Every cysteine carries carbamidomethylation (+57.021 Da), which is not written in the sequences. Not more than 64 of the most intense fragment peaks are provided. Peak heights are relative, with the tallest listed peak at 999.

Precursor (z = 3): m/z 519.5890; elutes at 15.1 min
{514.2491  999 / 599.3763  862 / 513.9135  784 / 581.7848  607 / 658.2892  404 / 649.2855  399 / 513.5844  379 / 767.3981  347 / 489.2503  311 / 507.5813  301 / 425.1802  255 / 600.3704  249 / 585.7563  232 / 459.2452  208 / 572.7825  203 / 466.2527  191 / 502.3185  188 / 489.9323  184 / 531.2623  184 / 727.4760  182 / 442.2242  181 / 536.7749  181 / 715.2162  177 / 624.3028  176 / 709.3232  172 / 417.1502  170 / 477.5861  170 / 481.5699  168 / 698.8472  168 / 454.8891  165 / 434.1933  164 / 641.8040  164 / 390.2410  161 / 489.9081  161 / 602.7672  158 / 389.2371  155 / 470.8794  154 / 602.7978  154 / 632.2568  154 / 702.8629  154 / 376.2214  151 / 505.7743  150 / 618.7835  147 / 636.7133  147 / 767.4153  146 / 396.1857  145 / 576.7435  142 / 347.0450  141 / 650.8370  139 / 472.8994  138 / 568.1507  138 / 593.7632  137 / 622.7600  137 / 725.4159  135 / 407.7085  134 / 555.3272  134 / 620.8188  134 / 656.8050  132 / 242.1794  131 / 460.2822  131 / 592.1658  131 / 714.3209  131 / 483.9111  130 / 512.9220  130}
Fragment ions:
ion	m/z
y(3)	389.2371
y(4)	502.3185
y(5)	599.3763
y(6)	727.4760
y(9)++	593.7632
y(10)++	658.2892
b(4)	531.2623
y(10)-H2O++	649.2855
precursor-H2O+++	513.5844
precursor-NH3+++	513.9135
precursor-NH3+++ iso1	514.2491
Potential peptides:
1. LKECCDKPLLEK with an aluminium ion in place of three protons (+23.958 Da); the site is not settled [highly likely]

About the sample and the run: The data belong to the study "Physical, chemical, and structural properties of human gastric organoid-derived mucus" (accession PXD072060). Species in the dataset: Homo sapiens and Sus scrofa domesticus. The sample: material: bioengineered gastric mucus (organoid air-liquid interface monolayer); strain: gastric organoid. The peptides come from proteins digested with trypsin. Acquired on Bruker Daltonics timsTOF series.